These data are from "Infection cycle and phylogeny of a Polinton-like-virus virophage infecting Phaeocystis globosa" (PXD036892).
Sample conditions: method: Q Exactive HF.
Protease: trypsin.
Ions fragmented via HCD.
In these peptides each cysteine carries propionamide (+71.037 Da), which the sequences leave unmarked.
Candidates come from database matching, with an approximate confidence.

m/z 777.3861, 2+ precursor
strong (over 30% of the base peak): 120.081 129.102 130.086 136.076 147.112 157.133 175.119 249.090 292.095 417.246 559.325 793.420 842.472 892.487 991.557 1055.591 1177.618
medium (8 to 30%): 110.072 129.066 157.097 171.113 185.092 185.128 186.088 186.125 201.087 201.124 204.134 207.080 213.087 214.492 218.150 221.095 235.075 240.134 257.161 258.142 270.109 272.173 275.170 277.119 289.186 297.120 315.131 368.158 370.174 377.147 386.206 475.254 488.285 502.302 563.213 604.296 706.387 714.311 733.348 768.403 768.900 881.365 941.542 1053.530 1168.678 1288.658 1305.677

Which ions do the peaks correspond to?
imm(F)	120.081
y1-H2O	129.102
y1-NH3	130.086
y1	147.112
b2-CH4SO	185.092
y2-NH3	201.124
y2	218.150
a2	221.095
b2	249.090
y3	289.186
internal QGE-H2O	297.120
internal QGE	315.131
b4-CH4SO	370.174
b3	377.147
y5	417.246
y6	488.285
y7	559.325
b5	563.213
y8	706.387
y9	793.420
y10	892.487
y11	991.557
y13	1177.618
y14-NH3	1288.658
y14	1305.677

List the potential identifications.
M[Oxidation]TQGEVVSFAAGAAAK (confident, 99%)

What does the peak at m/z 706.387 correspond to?
m/z 706.387: y8, the last 8 residues (FAAGAAAK), charge 1+.

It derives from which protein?
(d)CMP kinase (PANT1444_LOCUS16322, A0A7S0HVR3, Phaeocystis antarctica), residues 248 to 263.

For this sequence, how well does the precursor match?
The calculated m/z is 777.3850, so the error is +1.4 ppm.